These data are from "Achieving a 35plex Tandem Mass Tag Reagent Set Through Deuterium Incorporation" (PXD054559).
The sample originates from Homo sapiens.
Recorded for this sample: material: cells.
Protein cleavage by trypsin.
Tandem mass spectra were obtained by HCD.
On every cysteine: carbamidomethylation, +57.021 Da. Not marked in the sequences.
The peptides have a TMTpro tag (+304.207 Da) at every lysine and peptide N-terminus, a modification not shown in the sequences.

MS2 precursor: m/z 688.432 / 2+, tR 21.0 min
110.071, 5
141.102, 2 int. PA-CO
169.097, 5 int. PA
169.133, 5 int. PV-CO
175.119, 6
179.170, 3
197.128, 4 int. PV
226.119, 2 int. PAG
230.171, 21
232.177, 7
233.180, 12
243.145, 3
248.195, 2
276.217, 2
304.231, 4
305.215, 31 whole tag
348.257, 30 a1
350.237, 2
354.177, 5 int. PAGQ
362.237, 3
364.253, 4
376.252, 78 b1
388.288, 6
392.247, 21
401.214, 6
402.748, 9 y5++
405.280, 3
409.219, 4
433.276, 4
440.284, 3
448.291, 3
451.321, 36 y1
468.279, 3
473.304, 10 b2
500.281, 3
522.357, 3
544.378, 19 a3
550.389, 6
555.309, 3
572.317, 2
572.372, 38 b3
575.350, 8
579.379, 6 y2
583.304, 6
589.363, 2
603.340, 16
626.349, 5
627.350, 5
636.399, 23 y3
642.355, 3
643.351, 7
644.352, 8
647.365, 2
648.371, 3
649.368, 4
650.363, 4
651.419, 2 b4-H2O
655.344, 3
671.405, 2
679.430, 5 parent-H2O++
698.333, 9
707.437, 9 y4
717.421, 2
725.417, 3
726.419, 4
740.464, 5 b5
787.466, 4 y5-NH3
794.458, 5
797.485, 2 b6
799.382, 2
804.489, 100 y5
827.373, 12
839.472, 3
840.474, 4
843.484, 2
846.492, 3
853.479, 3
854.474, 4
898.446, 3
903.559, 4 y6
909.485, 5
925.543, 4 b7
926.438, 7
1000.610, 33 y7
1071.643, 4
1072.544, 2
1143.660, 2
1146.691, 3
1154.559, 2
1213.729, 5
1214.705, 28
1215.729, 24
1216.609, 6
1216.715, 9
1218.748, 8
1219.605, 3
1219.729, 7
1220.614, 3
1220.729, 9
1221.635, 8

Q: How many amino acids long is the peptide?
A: Number of residues: 8.

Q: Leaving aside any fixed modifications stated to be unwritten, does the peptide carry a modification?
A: Negative.

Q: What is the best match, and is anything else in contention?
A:
1. APVPAGQK [99%]